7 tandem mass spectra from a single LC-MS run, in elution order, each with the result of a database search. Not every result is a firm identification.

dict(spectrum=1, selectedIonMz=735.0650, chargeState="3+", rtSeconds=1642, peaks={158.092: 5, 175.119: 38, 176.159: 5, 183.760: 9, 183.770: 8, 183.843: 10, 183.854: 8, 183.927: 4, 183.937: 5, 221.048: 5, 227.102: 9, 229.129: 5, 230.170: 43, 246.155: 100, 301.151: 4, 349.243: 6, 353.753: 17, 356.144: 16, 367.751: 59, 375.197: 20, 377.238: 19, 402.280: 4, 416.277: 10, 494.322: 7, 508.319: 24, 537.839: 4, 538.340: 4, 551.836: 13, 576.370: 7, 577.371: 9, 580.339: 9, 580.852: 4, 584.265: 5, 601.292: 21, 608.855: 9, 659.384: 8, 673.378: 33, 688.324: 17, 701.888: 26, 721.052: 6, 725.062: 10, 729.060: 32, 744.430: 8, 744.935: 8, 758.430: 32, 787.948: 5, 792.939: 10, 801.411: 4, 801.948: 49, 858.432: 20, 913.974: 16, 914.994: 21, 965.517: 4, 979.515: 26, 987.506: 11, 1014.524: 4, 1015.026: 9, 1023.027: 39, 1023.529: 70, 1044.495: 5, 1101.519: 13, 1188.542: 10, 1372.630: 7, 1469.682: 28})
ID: [+229.1629]-FK[+229.1629]PPSSGGEGLSPEEAR (prob. 0.99)
Mods: a TMT 6/10/11-plex tag on the N-terminus and a TMT 6/10/11-plex tag on K2
Formula: C91[13C]8H157N23[15N]2O31
Cleavages seen: 14 of 16
Observed mass: 2202.173 Da
Interpreted peaks: 175.119 [y(1)], 246.155 [y(2)], 375.197 [y(3)], 601.292 [y(5)], 301.151 [y(5)^2+], 688.324 [y(6)], 801.411 [y(7)], 858.432 [y(8)], 1044.495 [y(10)], 1101.519 [y(11)], 1188.542 [y(12)], 1372.630 [y(14)], 1469.682 [y(15)], 913.974 [y(16)^2+], 377.238 [b(1)], 367.751 [b(2)^2+], 416.277 [b(3)^2+], 508.319 [b(5)^2+], 551.836 [b(6)^2+], 608.855 [b(8)^2+], 673.378 [b(9)^2+], 701.888 [b(10)^2+], 758.430 [b(11)^2+], 801.948 [b(12)^2+], 914.994 [b(14)^2+], 979.515 [b(15)^2+], 1015.026 [b(16)^2+], 158.092 [y(1)-NH3], 229.129 [y(2)-NH3], 584.265 [y(5)-NH3], 792.939 [b(12)-H2O^2+], 349.243 [a(1)], 729.060 [p-H2O^3+], 227.102 [internal-PE], 356.144 [internal-PEE], 230.170 [intact tag]

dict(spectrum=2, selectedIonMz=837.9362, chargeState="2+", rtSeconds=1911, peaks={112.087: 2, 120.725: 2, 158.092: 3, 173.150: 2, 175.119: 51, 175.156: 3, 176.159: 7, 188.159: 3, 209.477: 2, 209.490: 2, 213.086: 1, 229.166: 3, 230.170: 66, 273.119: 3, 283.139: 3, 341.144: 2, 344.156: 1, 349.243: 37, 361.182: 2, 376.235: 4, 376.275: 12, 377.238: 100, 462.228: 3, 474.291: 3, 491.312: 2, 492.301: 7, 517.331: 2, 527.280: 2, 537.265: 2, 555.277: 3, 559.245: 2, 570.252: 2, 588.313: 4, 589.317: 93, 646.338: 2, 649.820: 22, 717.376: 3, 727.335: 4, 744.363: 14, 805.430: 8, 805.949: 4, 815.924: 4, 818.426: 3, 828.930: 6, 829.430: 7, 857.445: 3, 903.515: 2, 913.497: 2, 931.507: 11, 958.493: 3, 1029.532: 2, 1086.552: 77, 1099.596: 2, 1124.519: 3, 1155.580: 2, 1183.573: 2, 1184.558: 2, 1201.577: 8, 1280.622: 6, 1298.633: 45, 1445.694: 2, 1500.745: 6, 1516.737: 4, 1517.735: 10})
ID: [+229.1629]-FPN[+0.9840]GATLPANTADR (prob. 0.99)
Mods: a TMT 6/10/11-plex tag on the N-terminus and deamidation on N3
Formula: C70[13C]4H116N19[15N]O24
Cleavages seen: 11 of 13
Observed mass: 1673.858 Da
Interpreted peaks: 175.119 [y(1)], 361.182 [y(3)], 462.228 [y(4)], 744.363 [y(7)], 857.445 [y(8)], 958.493 [y(9)], 1029.532 [y(10)], 1086.552 [y(11)], 1201.577 [y(12)], 1298.633 [y(13)], 649.820 [y(13)^2+], 377.238 [b(1)], 474.291 [b(2)], 589.317 [b(3)], 646.338 [b(4)], 717.376 [b(5)], 818.426 [b(6)], 931.507 [b(7)], 1099.596 [b(9)], 1500.745 [b(13)], 158.092 [y(1)-NH3], 273.119 [y(2)-NH3], 344.156 [y(3)-NH3], 559.245 [y(5)-NH3], 727.335 [y(7)-NH3], 1183.573 [y(12)-H2O], 1184.558 [y(12)-NH3], 1280.622 [y(13)-H2O], 913.497 [b(7)-H2O], 349.243 [a(1)], 903.515 [a(7)], 828.930 [p-H2O^2+], 213.086 [internal-PN[+0.9840]], 283.139 [internal-PAN], 341.144 [internal-PN[+0.9840]GA], 555.277 [internal-PN[+0.9840]GATL], 570.252 [internal-PANTAD], 112.087 [Imm-R-NH3], 230.170 [intact tag], 829.430 [p-H2O^2+ isotope]

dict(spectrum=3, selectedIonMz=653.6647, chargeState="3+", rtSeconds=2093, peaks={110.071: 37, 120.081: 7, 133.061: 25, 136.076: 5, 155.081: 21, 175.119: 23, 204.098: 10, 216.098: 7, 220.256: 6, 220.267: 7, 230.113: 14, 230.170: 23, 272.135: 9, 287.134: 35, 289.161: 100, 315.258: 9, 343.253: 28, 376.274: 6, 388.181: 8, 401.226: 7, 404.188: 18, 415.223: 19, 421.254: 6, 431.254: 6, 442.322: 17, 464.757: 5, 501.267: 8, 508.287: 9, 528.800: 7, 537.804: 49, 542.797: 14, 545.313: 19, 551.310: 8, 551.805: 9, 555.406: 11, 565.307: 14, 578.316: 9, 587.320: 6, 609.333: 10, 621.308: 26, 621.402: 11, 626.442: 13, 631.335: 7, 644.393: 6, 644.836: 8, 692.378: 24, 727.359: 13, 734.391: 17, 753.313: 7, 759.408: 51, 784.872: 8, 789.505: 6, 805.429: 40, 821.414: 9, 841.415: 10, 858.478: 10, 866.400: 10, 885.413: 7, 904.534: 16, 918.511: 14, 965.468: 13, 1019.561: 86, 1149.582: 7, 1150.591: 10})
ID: [+229.1629]-ISDVDVSQEM[+15.9949]TSFVR via the M+1 peak (prob. 0.99)
Mods: a TMT 6/10/11-plex tag on the N-terminus and oxidation on M10
Formula: C80[13C]4H137N20[15N]O30S
Cleavages seen: 9 of 14
Observed mass: 1957.972 Da (M+1 peak)
Interpreted peaks: 175.119 [y(1)], 421.254 [y(3)], 508.287 [y(4)], 609.333 [y(5)], 885.413 [y(7)], 343.253 [b(1)], 545.313 [b(3)], 759.408 [b(5)], 858.478 [b(6)], 821.414 [y(7)-CH4SO], 315.258 [a(1)], 120.081 [Imm-F], 230.170 [intact tag]

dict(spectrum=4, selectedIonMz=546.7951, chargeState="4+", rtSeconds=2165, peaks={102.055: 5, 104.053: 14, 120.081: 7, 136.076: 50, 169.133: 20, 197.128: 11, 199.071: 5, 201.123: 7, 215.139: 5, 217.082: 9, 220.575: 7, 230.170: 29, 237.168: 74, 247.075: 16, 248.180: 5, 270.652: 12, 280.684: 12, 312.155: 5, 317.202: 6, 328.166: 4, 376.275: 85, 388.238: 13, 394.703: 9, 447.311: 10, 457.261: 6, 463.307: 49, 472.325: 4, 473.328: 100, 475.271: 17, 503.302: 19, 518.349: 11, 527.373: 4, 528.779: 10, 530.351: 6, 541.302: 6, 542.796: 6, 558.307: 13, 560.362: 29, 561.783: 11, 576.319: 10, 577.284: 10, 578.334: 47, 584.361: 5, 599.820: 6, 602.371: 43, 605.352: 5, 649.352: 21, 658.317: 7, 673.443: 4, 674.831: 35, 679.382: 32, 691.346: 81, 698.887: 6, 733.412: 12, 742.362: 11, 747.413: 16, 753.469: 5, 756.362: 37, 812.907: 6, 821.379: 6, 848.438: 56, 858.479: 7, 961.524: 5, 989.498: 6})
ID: [+229.1629]-SASTDPVVNPEYISPK[+229.1629] plus a sodium ion in place of a proton (+21.982 Da), site not determined (prob. 0.90)
Observed mass: 2183.151 Da
Interpreted peaks: 376.275 [y(1)], 473.328 [y(2)], 237.168 [y(2)^2+], 560.362 [y(3)], 280.684 [y(3)^2+], 673.443 [y(4)], 542.796 [y(7)^2+], 599.820 [y(8)^2+], 649.352 [y(9)^2+], 698.887 [y(10)^2+], 747.413 [y(11)^2+], 317.202 [b(1)], 388.238 [b(2)], 475.271 [b(3)], 576.319 [b(4)], 691.346 [b(5)], 457.261 [b(3)-H2O], 558.307 [b(4)-H2O], 169.133 [internal-PV-CO], 197.128 [internal-PV], 199.071 [internal-TD-H2O], 201.123 [internal-IS], 217.082 [internal-TD], 312.155 [internal-DPV], 658.317 [internal-PVVNPE[+21.9819]], 136.076 [Imm-Y], 230.170 [intact tag]

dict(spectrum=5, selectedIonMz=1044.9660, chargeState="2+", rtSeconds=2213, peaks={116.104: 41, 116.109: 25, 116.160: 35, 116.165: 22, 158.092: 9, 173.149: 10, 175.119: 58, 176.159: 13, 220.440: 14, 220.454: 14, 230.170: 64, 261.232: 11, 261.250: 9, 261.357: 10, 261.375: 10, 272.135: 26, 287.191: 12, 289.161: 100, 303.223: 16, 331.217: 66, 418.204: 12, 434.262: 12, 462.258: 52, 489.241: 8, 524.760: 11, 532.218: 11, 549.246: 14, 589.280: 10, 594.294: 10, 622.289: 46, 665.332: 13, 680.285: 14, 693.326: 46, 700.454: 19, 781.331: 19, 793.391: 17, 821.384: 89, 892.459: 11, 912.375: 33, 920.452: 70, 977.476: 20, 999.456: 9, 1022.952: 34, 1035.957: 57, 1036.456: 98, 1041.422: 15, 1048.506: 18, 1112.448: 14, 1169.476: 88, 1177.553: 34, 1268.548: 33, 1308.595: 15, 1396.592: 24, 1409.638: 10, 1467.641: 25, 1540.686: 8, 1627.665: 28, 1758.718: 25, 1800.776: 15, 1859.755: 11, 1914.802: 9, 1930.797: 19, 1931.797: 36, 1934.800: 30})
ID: [+229.1629]-TMC[+57.0215]AQVGAEMTMMENR (prob. 0.99)
Mods: a TMT 6/10/11-plex tag on the N-terminus and carbamidomethylation on C3
Formula: C79[13C]4H142N23[15N]O28S5
Cleavages seen: 15 of 15
Observed mass: 2087.917 Da
Interpreted peaks: 175.119 [y(1)], 289.161 [y(2)], 418.204 [y(3)], 549.246 [y(4)], 680.285 [y(5)], 781.331 [y(6)], 912.375 [y(7)], 1041.422 [y(8)], 1112.448 [y(9)], 1169.476 [y(10)], 1268.548 [y(11)], 1396.592 [y(12)], 1467.641 [y(13)], 1627.665 [y(14)], 1758.718 [y(15)], 331.217 [b(1)], 462.258 [b(2)], 622.289 [b(3)], 693.326 [b(4)], 821.384 [b(5)], 920.452 [b(6)], 977.476 [b(7)], 1048.506 [b(8)], 1177.553 [b(9)], 1308.595 [b(10)], 1409.638 [b(11)], 1540.686 [b(12)], 1800.776 [b(14)], 1914.802 [b(15)], 158.092 [y(1)-NH3], 272.135 [y(2)-NH3], 532.218 [y(4)-NH3], 303.223 [a(1)], 434.262 [a(2)], 594.294 [a(3)], 665.332 [a(4)], 793.391 [a(5)], 892.459 [a(6)], 1035.957 [p-H2O^2+], 1036.456 [p-NH3^2+], 230.170 [intact tag]

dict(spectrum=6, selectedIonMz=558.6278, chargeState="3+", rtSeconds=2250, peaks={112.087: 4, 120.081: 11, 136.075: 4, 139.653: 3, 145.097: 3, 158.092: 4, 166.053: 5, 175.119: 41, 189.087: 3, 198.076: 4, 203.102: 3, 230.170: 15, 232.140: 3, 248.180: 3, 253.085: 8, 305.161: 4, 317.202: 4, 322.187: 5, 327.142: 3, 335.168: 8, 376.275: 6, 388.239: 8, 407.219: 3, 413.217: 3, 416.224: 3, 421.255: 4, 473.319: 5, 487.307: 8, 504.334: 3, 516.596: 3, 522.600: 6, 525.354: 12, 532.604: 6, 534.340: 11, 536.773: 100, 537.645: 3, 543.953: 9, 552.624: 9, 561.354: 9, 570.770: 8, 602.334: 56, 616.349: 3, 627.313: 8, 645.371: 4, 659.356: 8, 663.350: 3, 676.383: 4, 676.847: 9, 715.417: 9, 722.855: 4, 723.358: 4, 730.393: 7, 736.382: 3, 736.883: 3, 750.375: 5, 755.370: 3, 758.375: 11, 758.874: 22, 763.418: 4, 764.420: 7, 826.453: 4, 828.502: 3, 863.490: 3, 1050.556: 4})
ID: [+229.1629]-SAVDGATASELVFR + a sodium ion in place of a proton (+21.982 Da) (site open) (prob. 0.90)
Observed mass: 1672.862 Da
Interpreted peaks: 175.119 [y(1)], 322.187 [y(2)], 421.255 [y(3)], 534.340 [y(4)], 536.773 [y(10)^2+], 317.202 [b(1)], 388.239 [b(2)], 487.307 [b(3)], 602.334 [b(4)], 659.356 [b(5)], 730.393 [b(6)], 158.092 [y(1)-NH3], 305.161 [y(2)-NH3], 755.370 [y(6)-NH3], 413.217 [y(7)-H2O^2+], 552.624 [p-H2O^3+], 112.087 [Imm-R-NH3], 120.081 [Imm-F], 230.170 [intact tag]

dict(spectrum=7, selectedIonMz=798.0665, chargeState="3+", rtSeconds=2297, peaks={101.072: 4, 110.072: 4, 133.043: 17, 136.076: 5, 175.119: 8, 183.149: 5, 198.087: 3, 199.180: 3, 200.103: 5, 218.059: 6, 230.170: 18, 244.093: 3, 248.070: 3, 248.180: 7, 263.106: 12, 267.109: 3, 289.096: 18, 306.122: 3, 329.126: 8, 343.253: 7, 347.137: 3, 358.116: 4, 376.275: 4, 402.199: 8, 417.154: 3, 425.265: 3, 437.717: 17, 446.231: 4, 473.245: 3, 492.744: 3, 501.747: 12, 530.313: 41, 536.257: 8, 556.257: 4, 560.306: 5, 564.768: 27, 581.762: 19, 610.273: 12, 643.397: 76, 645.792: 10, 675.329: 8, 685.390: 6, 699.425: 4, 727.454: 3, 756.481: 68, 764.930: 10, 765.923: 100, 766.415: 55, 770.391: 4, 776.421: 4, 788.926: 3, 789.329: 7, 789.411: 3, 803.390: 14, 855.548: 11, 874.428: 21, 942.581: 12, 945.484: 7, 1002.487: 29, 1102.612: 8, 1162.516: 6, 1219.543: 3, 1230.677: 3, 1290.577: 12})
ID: [+229.1629]-IGC[+57.0215]DQAQC[+57.0215]GAC[+57.0215]SVIIN[-17.0265]GK[+229.1629] (prob. 0.75); else other (prob. 0.25)
Observed mass: 2391.178 Da
Interpreted peaks: 376.275 [y(1)], 530.313 [y(3)], 643.397 [y(4)], 756.481 [y(5)], 855.548 [y(6)], 942.581 [y(7)], 1102.612 [y(8)], 1230.677 [y(10)], 343.253 [b(1)], 560.306 [b(3)], 675.329 [b(4)], 803.390 [b(5)], 874.428 [b(6)], 1002.487 [b(7)], 1162.516 [b(8)], 1219.543 [b(9)], 1290.577 [b(10)], 200.103 [internal-QA], 218.059 [internal-GC[+57.0215]], 244.093 [internal-DQ], 248.070 [internal-C[+57.0215]S], 289.096 [internal-QC[+57.0215]], 329.126 [internal-C[+57.0215]SV-H2O], 347.137 [internal-C[+57.0215]SV], 417.154 [internal-AQC[+57.0215]G], 101.072 [Imm-Q], 133.043 [Imm-C(cam)], 230.170 [intact tag]

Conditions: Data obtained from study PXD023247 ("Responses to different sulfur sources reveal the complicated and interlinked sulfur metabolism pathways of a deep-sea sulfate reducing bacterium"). The sample analysed here came from Oceanidesulfovibrio marinus. Experimental condition: run type: fraction series; strain: CS1; material: cells. Proteolysis was carried out with trypsin. Fragmentation was carried out by HCD, with Q Exactive Plus as the instrument.